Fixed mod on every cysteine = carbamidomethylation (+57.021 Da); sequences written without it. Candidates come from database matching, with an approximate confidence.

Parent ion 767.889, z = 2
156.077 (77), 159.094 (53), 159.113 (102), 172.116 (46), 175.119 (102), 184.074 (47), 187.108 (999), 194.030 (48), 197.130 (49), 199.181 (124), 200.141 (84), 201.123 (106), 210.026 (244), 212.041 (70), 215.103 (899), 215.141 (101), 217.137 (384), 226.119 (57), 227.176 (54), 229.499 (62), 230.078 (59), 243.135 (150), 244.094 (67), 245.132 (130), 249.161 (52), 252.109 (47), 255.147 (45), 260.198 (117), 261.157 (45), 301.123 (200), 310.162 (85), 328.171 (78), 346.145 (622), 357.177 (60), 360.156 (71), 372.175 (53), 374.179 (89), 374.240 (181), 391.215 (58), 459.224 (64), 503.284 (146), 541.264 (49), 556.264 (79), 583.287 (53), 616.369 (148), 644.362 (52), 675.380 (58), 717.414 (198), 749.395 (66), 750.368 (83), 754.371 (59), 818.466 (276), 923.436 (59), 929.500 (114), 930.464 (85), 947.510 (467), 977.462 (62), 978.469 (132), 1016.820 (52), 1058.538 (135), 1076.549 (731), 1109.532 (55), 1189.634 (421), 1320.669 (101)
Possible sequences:
1. DVMLEETTLENIK | 99%
Modifications: none
Theoretical neutral mass: 1533.7596 Da
Matched intensity: 68%
Neutral mass: 1533.763 Da
Explained peaks: 260.20 y2; 374.24 y3; 503.28 y4; 616.37 y5; 717.41 y6; 818.47 y7; 947.51 y8; 1076.55 y9; 1189.63 y10; 1320.67 y11; 215.10 b2; 346.15 b3; 459.22 b4; 929.50 y8-H2O; 1058.54 y9-H2O; 187.11 a2; 197.13 internal-TL-H2O; 215.14 internal-TL; 217.14 internal-ML-CO; 243.14 internal-LE; 244.09 internal-EN; 245.13 internal-ML; 357.18 internal-LEN; 372.18 internal-LEE

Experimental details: Conditions of this sample: organism: Plasmodium falciparum; strain: NF54; extract: streptavidin pull-down of biotinylated proteins; method: nanoLC-MS/MS Orbitrap Exploris 480 DDA positive mode. Enzyme used for proteolysis: trypsin. Fragmentation by HCD.